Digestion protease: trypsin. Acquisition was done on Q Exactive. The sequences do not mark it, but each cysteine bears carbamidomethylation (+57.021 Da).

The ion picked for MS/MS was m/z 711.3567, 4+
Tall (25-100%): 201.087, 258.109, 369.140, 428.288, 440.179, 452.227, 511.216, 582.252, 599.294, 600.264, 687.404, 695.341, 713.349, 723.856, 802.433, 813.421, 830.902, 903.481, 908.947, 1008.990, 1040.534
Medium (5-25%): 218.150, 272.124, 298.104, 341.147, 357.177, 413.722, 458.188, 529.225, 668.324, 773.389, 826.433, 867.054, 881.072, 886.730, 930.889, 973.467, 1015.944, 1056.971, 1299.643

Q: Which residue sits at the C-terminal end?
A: That is lysine (K).

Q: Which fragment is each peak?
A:
ion	m/z
y(2) +AK	218.15
y(4) +PL	428.29
y(7) +STA	687.40
y(8) +D	802.43
y(9) +T	903.48
y(10) +H	1040.53
y(12) +MQ	1299.64
y(13)²⁺ +F	723.86
y(14)²⁺ +V	773.39
y(15)²⁺ +D	830.90
y(17)²⁺ +GV	908.95
y(18)²⁺ +E	973.47
y(19)²⁺ +A	1008.99
b(2) +EA	201.09
b(5) +DAA	458.19
b(6) +A	529.23
b(7) +A	600.26
b(8) +L	713.35
b(9) +I	826.43
b(3)-H2O	298.10
b(4)-H2O	369.14
b(5)-H2O	440.18
b(6)-H2O	511.22
b(7)-H2O	582.25
b(8)-H2O	695.34
internal-ADA	258.11
internal-GVD	272.12
internal-AEGV	357.18

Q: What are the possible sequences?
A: EADAAAALIAEGVDVFMQHTDSTAPLAK (confidence 99%)

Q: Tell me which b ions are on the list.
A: b2, b5, b6, b7, b8 and b9.

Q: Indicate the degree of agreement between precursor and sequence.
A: The m/z should be 711.3536 in theory, so the error is +4.3 ppm.

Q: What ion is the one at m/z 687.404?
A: The ion at m/z 687.404 is y(7), corresponding to the last 7 residues (STAPLAK), charge 1+.

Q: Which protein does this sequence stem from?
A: Nucleoside-binding protein (Pden_1766, A1B2W9), residues 198 to 225.